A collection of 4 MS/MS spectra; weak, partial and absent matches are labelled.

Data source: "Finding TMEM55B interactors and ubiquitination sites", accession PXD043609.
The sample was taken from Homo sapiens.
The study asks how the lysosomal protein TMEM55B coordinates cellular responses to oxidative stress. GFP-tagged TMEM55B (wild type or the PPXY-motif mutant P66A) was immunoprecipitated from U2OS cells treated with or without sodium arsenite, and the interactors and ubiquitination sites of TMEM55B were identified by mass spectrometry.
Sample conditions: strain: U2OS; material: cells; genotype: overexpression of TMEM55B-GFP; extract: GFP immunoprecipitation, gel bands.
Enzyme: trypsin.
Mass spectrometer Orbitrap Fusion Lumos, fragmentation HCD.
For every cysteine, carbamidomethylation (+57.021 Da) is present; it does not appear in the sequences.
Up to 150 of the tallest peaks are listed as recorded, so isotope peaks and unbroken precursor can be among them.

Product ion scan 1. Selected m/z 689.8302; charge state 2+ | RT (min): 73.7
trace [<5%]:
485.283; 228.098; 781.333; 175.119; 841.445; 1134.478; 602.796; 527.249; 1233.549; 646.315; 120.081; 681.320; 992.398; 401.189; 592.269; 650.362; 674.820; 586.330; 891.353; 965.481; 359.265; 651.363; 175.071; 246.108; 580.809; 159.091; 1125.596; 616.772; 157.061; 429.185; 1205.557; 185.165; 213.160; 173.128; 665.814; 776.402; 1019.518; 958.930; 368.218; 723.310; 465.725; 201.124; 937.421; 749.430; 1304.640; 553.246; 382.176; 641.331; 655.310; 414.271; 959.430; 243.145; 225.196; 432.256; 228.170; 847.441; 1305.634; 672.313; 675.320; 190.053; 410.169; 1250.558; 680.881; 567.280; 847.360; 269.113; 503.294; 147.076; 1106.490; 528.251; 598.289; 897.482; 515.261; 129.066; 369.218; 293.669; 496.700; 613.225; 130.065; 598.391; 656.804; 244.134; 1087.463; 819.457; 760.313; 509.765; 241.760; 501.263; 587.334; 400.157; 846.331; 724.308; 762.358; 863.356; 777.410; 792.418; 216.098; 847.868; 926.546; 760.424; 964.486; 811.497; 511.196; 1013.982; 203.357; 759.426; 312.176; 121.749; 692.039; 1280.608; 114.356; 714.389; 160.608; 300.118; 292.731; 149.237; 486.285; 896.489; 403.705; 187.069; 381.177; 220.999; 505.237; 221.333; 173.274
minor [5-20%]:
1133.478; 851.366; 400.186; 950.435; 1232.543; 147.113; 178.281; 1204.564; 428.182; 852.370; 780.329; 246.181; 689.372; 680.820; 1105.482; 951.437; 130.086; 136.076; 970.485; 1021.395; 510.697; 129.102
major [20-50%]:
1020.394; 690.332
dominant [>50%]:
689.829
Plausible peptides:
* SSAYESLMEIVK with a sodium ion in place of a proton (+21.982 Da) (unlocalised) (prob. 90%)
Assignments:
m/z 689.83: prec++
m/z 1020.39: b9
m/z 690.33: prec++ isotope
m/z 1133.48: b10
m/z 1232.54: b11
m/z 147.11: y1
m/z 246.18: y2
m/z 680.82: prec-H2O++
m/z 1105.48: a10
m/z 130.09: y1-NH3
m/z 136.08: imm(Y)
m/z 970.49: y8
m/z 1021.40: b9 isotope
m/z 129.10: y1-H2O
m/z 228.10: b3-H2O
m/z 1134.48: b10 isotope
m/z 602.80: y10++
m/z 1233.55: b11 isotope
m/z 646.32: y11++
m/z 681.32: prec-H2O++ isotope
m/z 992.40: a9
m/z 891.35: b8
m/z 359.27: y3
m/z 175.07: b2
m/z 246.11: b3
m/z 157.06: b2-H2O
m/z 228.17: y2-H2O
m/z 567.28: y9++
m/z 147.08: a2
m/z 1106.49: a10 isotope
m/z 819.46: y7
m/z 760.31: b7
m/z 863.36: a8

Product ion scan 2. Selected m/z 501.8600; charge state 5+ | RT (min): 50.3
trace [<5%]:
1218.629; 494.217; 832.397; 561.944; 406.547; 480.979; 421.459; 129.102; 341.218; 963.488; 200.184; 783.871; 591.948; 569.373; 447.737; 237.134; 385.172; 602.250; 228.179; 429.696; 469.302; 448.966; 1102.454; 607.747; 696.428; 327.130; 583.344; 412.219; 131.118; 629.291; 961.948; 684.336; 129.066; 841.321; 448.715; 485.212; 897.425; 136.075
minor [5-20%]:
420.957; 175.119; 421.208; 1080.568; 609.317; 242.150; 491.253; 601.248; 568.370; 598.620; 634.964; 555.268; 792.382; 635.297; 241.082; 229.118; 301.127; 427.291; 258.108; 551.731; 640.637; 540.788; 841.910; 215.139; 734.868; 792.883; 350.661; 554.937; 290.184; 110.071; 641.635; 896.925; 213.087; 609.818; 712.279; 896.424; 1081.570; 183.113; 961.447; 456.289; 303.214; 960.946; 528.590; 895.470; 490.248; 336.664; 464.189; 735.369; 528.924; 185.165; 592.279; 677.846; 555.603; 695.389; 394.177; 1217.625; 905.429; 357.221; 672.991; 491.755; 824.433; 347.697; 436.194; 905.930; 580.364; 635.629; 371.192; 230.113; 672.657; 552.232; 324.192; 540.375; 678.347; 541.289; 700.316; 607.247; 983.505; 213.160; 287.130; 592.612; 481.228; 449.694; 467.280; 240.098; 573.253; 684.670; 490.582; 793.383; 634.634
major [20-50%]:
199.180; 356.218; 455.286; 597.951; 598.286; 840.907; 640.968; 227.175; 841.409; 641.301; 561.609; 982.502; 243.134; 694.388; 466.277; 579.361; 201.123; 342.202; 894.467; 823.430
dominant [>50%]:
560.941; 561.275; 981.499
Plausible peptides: unknown

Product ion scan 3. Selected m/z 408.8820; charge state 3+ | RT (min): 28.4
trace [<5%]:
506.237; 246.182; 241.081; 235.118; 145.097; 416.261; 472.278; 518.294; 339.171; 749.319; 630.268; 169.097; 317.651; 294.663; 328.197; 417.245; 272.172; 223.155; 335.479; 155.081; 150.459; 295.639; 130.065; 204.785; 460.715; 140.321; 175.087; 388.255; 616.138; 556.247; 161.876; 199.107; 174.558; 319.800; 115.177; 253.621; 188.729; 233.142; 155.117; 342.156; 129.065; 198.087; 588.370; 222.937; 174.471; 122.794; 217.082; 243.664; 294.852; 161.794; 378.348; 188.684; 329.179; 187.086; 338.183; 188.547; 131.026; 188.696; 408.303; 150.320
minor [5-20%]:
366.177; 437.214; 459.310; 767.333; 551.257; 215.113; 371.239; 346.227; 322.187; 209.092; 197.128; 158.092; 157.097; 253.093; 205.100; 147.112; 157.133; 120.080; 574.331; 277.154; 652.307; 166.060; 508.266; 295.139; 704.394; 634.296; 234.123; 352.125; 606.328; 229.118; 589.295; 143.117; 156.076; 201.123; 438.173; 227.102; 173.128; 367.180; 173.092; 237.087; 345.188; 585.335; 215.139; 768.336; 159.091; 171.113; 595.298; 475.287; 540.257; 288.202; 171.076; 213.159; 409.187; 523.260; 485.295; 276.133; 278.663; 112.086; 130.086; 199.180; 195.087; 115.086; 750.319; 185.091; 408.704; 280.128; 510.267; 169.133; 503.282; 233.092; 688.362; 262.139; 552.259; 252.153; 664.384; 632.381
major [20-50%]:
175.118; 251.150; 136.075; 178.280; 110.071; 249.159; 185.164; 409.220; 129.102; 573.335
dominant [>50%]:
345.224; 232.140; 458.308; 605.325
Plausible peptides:
* LHDANTDLIGR (prob. 99%)
Assignments:
m/z 345.22: y3
m/z 232.14: y2
m/z 458.31: y4
m/z 175.12: y1
m/z 251.15: b2
m/z 110.07: imm(H)
m/z 409.22: a4
m/z 573.34: y5
m/z 366.18: b3
m/z 437.21: b4
m/z 459.31: y4 isotope
m/z 767.33: b7
m/z 551.26: b5
m/z 215.11: y2-NH3
m/z 346.23: y3 isotope
m/z 158.09: y1-NH3
m/z 253.09: HD internal
m/z 652.31: b6
m/z 634.30: b6-H2O
m/z 229.12: DL internal
m/z 143.12: IG-CO internal
m/z 201.12: DL-CO internal
m/z 438.17: HDAN internal
m/z 367.18: b3 isotope
m/z 768.34: b7 isotope
m/z 171.11: IG internal
m/z 523.26: a5
m/z 276.13: b5++
m/z 112.09: imm(R-NH3)
m/z 552.26: b5 isotope
m/z 252.15: b2 isotope
m/z 749.32: b7-H2O
m/z 317.65: b6-H2O++
m/z 328.20: y3-NH3
m/z 223.16: a2
m/z 233.14: y2 isotope
m/z 217.08: TD internal
m/z 329.18: y6-NH3++
m/z 338.18: a3

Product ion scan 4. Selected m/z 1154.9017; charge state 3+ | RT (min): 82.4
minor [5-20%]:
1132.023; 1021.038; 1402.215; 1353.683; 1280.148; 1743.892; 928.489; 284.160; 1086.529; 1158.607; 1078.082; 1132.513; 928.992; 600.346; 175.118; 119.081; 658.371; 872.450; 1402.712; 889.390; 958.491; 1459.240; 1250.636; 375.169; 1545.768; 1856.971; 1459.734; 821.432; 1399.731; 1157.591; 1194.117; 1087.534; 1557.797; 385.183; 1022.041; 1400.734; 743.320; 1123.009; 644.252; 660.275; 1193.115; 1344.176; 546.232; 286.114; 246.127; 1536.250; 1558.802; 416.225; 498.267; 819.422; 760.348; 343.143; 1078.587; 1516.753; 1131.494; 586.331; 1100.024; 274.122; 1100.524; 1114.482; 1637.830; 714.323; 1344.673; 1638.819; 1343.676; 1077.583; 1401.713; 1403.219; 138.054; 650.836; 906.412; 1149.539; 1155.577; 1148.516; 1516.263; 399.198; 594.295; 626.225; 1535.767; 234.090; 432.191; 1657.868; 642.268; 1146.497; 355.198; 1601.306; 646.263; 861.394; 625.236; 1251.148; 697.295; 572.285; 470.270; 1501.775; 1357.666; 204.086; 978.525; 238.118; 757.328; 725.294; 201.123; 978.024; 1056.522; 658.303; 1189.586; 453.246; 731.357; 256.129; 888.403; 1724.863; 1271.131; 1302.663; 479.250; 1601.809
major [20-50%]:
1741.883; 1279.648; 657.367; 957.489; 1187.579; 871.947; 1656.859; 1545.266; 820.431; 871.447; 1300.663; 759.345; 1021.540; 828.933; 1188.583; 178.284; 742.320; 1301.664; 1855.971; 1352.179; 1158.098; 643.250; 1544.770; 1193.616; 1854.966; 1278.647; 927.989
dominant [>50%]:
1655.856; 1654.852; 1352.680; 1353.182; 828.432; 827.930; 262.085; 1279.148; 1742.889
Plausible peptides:
* TCIGNNVFGN(deam)ACISVLSPGTVITEHYGPTNIR (prob. 70%)
* TCIGNNVFGNACISVLSPGTVITEHYGPTNIR selected as M+1 (prob. 15%)
Assignments under the best match:
m/z 1655.86: y15 isotope
m/z 1654.85: y15
m/z 1352.68: y25++
m/z 1353.18: y25++ isotope
m/z 828.43: y15++ isotope
m/z 827.93: y15++
m/z 262.09: b2
m/z 1279.15: y24++
m/z 1742.89: y16 isotope
m/z 1741.88: y16
m/z 1279.65: y24++ isotope
m/z 657.37: y6
m/z 957.49: y8
m/z 1187.58: y10
m/z 871.95: y16++ isotope
m/z 1656.86: y15 2nd isotope
m/z 1545.27: y29++ isotope
m/z 820.43: y7
m/z 871.45: y16++
m/z 1300.66: y11
m/z 759.35: b7
m/z 1021.54: y19++ isotope
m/z 828.93: y15++ 2nd isotope
m/z 1188.58: y10 isotope
m/z 742.32: b7-NH3
m/z 1301.66: y11 isotope
m/z 1855.97: y17 isotope
m/z 1158.10: y21++ isotope
m/z 643.25: b6-NH3
m/z 1544.77: y29++
m/z 1193.62: y22++ isotope
m/z 1854.97: y17
m/z 927.99: y17++
m/z 1021.04: y19++
m/z 1402.22: y26++
m/z 1353.68: y25++ 2nd isotope
m/z 1280.15: y24++ 2nd isotope
m/z 1743.89: y16 2nd isotope
m/z 928.49: y17++ isotope
m/z 1086.53: y9
m/z 1158.61: y21++ 2nd isotope
m/z 1078.08: y20++ isotope
m/z 928.99: y17++ 2nd isotope
m/z 600.35: y5
m/z 175.12: y1
m/z 658.37: y6 isotope
m/z 872.45: y16++ 2nd isotope
m/z 1402.71: y26++ isotope
m/z 889.39: b8-NH3
m/z 958.49: y8 isotope
m/z 1459.24: y27++
m/z 1250.64: y23++
m/z 375.17: b3
m/z 1545.77: y29++ 2nd isotope
m/z 1856.97: y17 2nd isotope
m/z 1459.73: y27++ isotope
m/z 821.43: y7 isotope
m/z 1399.73: y12
m/z 1157.59: y21++
m/z 1194.12: y22++ 2nd isotope
m/z 1087.53: y9 isotope
m/z 1557.80: y14
m/z 385.18: GNNV internal
m/z 1022.04: y19++ 2nd isotope
m/z 1400.73: y12 isotope
m/z 743.32: b7-NH3 isotope
m/z 644.25: b6-NH3 isotope
m/z 660.28: b6
m/z 1193.12: y22++
m/z 1344.18: y25-H2O++ isotope
m/z 546.23: b5
m/z 286.11: GNN internal
m/z 246.13: CI-CO internal
m/z 1558.80: y14 isotope
m/z 819.42: y15-NH3++
m/z 760.35: b7 isotope
m/z 1078.59: y20++ 2nd isotope
m/z 1516.75: y28++ isotope
m/z 1131.49: b11-H2O
m/z 274.12: CI internal
m/z 1637.83: y15-NH3
m/z 1344.67: y25-H2O++ 2nd isotope
m/z 1638.82: y15-NH3 isotope
m/z 1343.68: y25-H2O++
m/z 1077.58: y20++
m/z 1403.22: y26++ 2nd isotope
m/z 650.84: y11++
m/z 906.41: b8
m/z 1516.26: y28++
m/z 399.20: IGNN internal
m/z 594.30: y10++
m/z 1535.77: y29-H2O++
m/z 234.09: a2
m/z 432.19: b4
m/z 1657.87: y15 3rd isotope
m/z 642.27: b6-H2O
m/z 355.20: LSPG internal
m/z 1601.31: y30++
m/z 1251.15: y23++ isotope
m/z 238.12: PGT-H2O internal
m/z 201.12: IS internal
m/z 1189.59: y10 2nd isotope
m/z 256.13: PGT internal
m/z 888.40: b8-H2O
m/z 1724.86: y16-NH3
m/z 1302.66: y11 2nd isotope
m/z 479.25: y8++
m/z 1601.81: y30++ isotope